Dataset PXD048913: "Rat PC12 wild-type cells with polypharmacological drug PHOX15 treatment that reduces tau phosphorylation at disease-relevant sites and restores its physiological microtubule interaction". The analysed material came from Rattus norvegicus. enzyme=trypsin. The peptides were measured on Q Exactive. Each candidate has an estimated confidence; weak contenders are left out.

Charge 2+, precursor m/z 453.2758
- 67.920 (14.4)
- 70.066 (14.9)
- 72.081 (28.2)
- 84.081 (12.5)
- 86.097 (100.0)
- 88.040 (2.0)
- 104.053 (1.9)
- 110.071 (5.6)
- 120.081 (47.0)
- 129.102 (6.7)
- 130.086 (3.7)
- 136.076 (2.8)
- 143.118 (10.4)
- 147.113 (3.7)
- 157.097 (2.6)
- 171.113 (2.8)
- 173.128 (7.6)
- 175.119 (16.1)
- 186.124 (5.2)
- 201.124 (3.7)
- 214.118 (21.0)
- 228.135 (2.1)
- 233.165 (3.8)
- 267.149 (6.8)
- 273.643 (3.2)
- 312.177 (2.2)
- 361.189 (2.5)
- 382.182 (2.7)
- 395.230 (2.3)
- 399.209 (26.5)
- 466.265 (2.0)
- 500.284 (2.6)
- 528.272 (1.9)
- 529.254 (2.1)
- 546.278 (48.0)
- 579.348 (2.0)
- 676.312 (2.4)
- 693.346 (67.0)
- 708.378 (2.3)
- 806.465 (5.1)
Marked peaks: V immonium at 72.08, K-NH3 immonium at 84.08, L/I immonium at 86.10, F immonium at 120.08, a2 at 129.10, y1-NH3 at 130.09, GL-CO internal at 143.12, y1 at 147.11, b2 at 157.10, GL internal at 171.11, a3 at 186.12, b3 at 214.12, GGL internal at 228.14, y3 at 395.23, y4 at 466.27, y5 at 579.35
Peptide candidates:
* VGGLLAFTK - 0.99
Elemental formula: C43H72N10O11; Explained intensity: 50%; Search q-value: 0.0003; Protein match: DNA polymerase delta catalytic subunit (Pold1, O54747); Position in protein: 995-1003; Organism: Rattus norvegicus; Precursor neutral mass: 904.537 Da; Stretches of unproven order: V1-G2, F7-T8